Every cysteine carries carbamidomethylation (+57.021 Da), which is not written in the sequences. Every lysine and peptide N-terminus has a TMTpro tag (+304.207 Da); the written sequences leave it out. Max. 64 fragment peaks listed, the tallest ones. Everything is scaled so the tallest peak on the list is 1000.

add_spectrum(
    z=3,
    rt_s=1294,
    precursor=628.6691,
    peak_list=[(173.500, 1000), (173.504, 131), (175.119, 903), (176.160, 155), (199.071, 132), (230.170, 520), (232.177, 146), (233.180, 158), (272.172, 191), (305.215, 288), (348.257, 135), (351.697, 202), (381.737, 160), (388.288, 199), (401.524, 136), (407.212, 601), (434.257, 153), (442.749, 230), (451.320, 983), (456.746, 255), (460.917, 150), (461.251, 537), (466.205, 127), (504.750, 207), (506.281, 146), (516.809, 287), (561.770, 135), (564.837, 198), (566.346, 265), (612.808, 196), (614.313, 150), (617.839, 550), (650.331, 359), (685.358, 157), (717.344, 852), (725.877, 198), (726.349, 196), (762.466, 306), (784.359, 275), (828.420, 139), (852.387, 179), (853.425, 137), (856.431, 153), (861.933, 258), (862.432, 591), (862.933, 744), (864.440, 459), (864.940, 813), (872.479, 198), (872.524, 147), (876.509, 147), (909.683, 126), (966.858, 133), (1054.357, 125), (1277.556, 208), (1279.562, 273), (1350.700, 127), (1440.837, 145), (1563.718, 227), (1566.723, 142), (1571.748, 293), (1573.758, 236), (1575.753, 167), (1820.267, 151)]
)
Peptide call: ETDSDRNPVDK
Estimated confidence: near certain
Modified residues: only the fixed ones | Theoretical neutral mass: 1882.9882 Da | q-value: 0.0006 | Protein: RNA binding motif protein 6 (Rbm6, A0A8I6A326) | Protein positions: 1034-1044 | Observed mass: 1882.985 Da | Order not shown by the fragments: T2-D3, S4-D5, P8-V9
Explained peaks: 305.215: cleaved tag | 381.737: y4++ | 434.257: b1+ | 451.320: y1+ | 504.750: b6++ | 516.809: y6++ | 561.770: b7++ | 566.346: y2+ | 617.839: y8++ | 650.331: b3+ | 717.344: b10++ | 725.877: y10++ | 762.466: y4+ | 852.387: b5+ | 876.509: y5+

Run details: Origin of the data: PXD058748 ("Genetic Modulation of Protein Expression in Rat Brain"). Material from Rattus norvegicus was analysed. Experimental condition: material: whole brain. Protein digestion was performed with trypsin. Spectra from Orbitrap Fusion, fragmentation method HCD.